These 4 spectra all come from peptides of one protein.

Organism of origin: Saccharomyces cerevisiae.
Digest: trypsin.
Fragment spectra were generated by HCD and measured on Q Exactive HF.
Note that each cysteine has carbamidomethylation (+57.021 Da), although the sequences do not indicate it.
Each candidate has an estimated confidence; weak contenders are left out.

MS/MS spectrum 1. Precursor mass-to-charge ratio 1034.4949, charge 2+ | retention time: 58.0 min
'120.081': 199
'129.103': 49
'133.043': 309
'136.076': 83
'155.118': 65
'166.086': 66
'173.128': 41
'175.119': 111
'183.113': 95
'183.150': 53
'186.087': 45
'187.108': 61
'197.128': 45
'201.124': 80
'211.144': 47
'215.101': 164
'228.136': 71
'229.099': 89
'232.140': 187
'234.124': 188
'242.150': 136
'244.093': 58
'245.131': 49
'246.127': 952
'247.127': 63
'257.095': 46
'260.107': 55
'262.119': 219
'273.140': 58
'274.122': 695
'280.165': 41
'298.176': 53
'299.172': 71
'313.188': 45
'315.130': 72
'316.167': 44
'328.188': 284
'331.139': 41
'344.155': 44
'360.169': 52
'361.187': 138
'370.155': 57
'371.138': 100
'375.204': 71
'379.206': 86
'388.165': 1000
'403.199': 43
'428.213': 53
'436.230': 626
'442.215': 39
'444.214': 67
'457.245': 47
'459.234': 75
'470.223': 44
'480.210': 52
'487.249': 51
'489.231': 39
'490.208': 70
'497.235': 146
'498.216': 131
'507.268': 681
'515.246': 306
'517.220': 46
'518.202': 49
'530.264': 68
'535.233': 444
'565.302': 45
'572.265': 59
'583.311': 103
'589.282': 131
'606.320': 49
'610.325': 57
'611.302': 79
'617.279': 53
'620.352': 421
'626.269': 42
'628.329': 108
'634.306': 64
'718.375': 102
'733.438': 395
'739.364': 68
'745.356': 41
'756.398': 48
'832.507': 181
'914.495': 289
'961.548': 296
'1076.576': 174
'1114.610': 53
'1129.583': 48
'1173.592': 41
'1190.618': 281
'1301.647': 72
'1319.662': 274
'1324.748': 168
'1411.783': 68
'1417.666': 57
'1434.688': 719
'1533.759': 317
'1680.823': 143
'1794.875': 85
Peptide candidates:
1. CLNFVDENDEVLLAGFGR (confident, 99%)
Assignments: 175.12 is y1 | 232.14 is y2 | 379.21 is y3 | 436.23 is y4 | 507.27 is y5 | 620.35 is y6 | 733.44 is y7 | 832.51 is y8 | 961.55 is y9 | 1076.58 is y10 | 1190.62 is y11 | 1319.66 is y12 | 1434.69 is y13 | 1533.76 is y14 | 1680.82 is y15 | 1794.88 is y16 | 274.12 is b2 | 388.17 is b3 | 535.23 is b4 | 634.31 is b5 | 1173.59 is y11-NH3 | 1301.65 is y12-H2O | 1417.67 is y13-NH3 | 370.16 is b3-H2O | 371.14 is b3-NH3 | 517.22 is b4-H2O | 518.20 is b4-NH3 | 617.28 is b5-NH3 | 133.04 is a1 | 246.13 is a2 | 360.17 is a3 | 187.11 is int(VD-CO) | 215.10 is int(VD) | 228.14 is int(LN) | 234.12 is int(NF-CO) | 242.15 is int(LAG) | 244.09 is int(EN) | 262.12 is int(NF) | 361.19 is int(NFV) | 375.20 is int(LNF) | 120.08 is imm(F)

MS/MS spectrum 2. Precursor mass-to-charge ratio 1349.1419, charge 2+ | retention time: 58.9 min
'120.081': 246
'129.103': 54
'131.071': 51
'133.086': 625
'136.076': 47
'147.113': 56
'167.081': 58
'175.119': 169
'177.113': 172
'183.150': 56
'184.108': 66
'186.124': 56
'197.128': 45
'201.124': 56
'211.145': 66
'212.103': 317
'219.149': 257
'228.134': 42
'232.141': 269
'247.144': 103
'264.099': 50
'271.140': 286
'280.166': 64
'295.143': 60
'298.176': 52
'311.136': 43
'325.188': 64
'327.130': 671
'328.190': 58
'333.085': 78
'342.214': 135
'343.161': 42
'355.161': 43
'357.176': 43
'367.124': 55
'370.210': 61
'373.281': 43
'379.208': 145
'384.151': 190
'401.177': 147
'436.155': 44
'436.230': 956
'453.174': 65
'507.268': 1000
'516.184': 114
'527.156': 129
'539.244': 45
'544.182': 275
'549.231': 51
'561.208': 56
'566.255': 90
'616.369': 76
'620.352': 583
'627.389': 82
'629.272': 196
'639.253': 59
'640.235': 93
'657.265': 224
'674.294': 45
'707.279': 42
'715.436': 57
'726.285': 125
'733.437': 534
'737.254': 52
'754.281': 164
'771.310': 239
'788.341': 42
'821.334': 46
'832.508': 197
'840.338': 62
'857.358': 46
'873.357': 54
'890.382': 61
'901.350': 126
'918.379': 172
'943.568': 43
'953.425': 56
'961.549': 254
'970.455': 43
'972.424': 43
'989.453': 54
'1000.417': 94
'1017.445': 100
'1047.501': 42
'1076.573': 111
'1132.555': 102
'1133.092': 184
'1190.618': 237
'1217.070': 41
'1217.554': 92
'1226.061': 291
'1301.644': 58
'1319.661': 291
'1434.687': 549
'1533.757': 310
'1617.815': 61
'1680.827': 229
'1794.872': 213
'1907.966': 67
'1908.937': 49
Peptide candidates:
1. FVPNDGCLNFVDENDEVLLAGFGR (fairly confident, 90%)
Assignments: 175.12 is y1 | 232.14 is y2 | 379.21 is y3 | 436.23 is y4 | 507.27 is y5 | 620.35 is y6 | 733.44 is y7 | 832.51 is y8 | 961.55 is y9 | 1076.57 is y10 | 1190.62 is y11 | 1319.66 is y12 | 1434.69 is y13 | 1533.76 is y14 | 1680.83 is y15 | 1794.87 is y16 | 1907.97 is y17 | 1226.06 is y22++ | 247.14 is b2 | 1017.45 is b9 | 1301.64 is y12-H2O | 1217.07 is y22-H2O++ | 1217.55 is y22-NH3++ | 1000.42 is b9-NH3 | 219.15 is a2 | 989.45 is a9 | 184.11 is int(PN-CO) | 197.13 is int(VP) | 212.10 is int(PN) | 228.13 is int(LN) | 327.13 is int(PND) | 333.09 is int(DGC) | 384.15 is int(PNDG) | 544.18 is int(PNDGC) | 657.27 is int(PNDGCL) | 120.08 is imm(F)

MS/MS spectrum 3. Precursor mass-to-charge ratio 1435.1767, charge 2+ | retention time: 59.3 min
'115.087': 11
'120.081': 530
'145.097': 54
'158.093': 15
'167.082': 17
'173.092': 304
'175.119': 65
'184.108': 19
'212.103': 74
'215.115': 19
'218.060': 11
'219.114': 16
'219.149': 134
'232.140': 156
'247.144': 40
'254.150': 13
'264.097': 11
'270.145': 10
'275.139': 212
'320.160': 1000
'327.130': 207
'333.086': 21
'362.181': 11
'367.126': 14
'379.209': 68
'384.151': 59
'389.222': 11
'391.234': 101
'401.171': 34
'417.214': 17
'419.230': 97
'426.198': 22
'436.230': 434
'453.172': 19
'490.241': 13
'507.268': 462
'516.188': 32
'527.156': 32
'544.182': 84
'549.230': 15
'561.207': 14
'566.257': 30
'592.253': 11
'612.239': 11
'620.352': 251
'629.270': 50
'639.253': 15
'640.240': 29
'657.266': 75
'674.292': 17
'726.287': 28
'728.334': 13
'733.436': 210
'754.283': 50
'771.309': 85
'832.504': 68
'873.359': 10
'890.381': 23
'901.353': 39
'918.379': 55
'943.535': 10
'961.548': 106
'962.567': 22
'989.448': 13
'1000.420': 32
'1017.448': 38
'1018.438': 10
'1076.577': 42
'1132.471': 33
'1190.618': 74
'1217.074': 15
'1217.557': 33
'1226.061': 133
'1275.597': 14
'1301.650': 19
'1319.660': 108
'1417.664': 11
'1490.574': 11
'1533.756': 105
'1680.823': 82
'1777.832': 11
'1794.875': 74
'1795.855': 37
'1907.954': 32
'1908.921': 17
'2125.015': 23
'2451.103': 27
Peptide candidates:
1. TAFVPNDGCLNFVDENDEVLLAGFGR (confident, 99%)
Assignments: 175.12 is y1 | 232.14 is y2 | 379.21 is y3 | 436.23 is y4 | 507.27 is y5 | 620.35 is y6 | 733.44 is y7 | 832.50 is y8 | 961.55 is y9 | 1076.58 is y10 | 1190.62 is y11 | 1319.66 is y12 | 1533.76 is y14 | 1680.82 is y15 | 1794.88 is y16 | 1907.95 is y17 | 2125.02 is y19 | 1226.06 is y22++ | 1275.60 is y23++ | 173.09 is b2 | 320.16 is b3 | 419.23 is b4 | 158.09 is y1-NH3 | 215.12 is y2-NH3 | 362.18 is y3-NH3 | 490.24 is y5-NH3 | 943.54 is y9-H2O | 1301.65 is y12-H2O | 1777.83 is y16-NH3 | 1217.56 is y22-NH3++ | 1417.66 is b13-H2O | 145.10 is a2 | 391.23 is a4 | 184.11 is int(PN-CO) | 212.10 is int(PN) | 218.06 is int(GC) | 219.11 is int(AF) | 219.15 is int(FV-CO) | 247.14 is int(FV) | 327.13 is int(PND) | 333.09 is int(DGC) | 384.15 is int(PNDG) | 389.22 is int(LAGF) | 426.20 is int(VPND) | 544.18 is int(PNDGC) | 657.27 is int(PNDGCL) | 120.08 is imm(F)

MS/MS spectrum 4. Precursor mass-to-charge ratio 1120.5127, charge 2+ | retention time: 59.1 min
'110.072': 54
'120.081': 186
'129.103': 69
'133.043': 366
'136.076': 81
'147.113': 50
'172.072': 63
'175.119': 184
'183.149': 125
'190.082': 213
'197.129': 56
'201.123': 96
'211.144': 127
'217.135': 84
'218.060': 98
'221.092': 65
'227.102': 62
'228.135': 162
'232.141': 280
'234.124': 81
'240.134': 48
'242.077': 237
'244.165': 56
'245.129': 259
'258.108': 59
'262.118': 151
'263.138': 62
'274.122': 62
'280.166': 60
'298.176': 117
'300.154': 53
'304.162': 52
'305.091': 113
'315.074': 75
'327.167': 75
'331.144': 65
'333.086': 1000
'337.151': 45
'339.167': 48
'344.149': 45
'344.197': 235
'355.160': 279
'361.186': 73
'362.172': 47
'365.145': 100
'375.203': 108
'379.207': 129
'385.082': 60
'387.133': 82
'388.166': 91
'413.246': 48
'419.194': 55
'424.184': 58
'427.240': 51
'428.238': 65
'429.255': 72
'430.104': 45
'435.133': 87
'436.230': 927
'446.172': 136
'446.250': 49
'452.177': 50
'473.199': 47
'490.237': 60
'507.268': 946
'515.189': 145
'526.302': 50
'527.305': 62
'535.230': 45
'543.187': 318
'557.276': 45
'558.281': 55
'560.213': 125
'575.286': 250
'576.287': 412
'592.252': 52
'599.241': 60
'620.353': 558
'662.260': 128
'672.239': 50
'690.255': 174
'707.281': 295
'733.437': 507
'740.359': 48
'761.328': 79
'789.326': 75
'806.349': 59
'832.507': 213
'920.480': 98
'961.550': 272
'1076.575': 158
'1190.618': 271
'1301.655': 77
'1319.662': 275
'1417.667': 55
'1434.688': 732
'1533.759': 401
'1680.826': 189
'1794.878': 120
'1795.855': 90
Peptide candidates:
1. DGCLNFVDENDEVLLAGFGR (confident, 99%)
Assignments: 175.12 is y1 | 232.14 is y2 | 379.21 is y3 | 436.23 is y4 | 507.27 is y5 | 620.35 is y6 | 733.44 is y7 | 832.51 is y8 | 961.55 is y9 | 1076.58 is y10 | 1190.62 is y11 | 1319.66 is y12 | 1434.69 is y13 | 1533.76 is y14 | 1680.83 is y15 | 1794.88 is y16 | 333.09 is b3 | 446.17 is b4 | 560.21 is b5 | 707.28 is b6 | 806.35 is b7 | 490.24 is y5-NH3 | 1301.66 is y12-H2O | 1417.67 is y13-NH3 | 315.07 is b3-H2O | 543.19 is b5-NH3 | 690.26 is b6-NH3 | 789.33 is b7-NH3 | 305.09 is a3 | 218.06 is int(GC) | 228.14 is int(LN) | 234.12 is int(NF-CO) | 262.12 is int(NF) | 274.12 is int(CL) | 331.14 is int(GCL) | 361.19 is int(NFV) | 362.17 is int(FVD) | 375.20 is int(LNF) | 388.17 is int(CLN) | 535.23 is int(CLNF) | 120.08 is imm(F) | 133.04 is imm(C(cam))

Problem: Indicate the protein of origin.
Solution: Small ribosomal subunit protein uS12A (RPS23A, P0CX29).

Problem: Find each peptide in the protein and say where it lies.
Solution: TAFVPNDGCLNFVDENDEVLLAGFGR (84-109), FVPNDGCLNFVDENDEVLLAGFGR (86-109), DGCLNFVDENDEVLLAGFGR (90-109), CLNFVDENDEVLLAGFGR (92-109).

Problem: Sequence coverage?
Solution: The coverage comes to 26 of 145 residues, or 18%.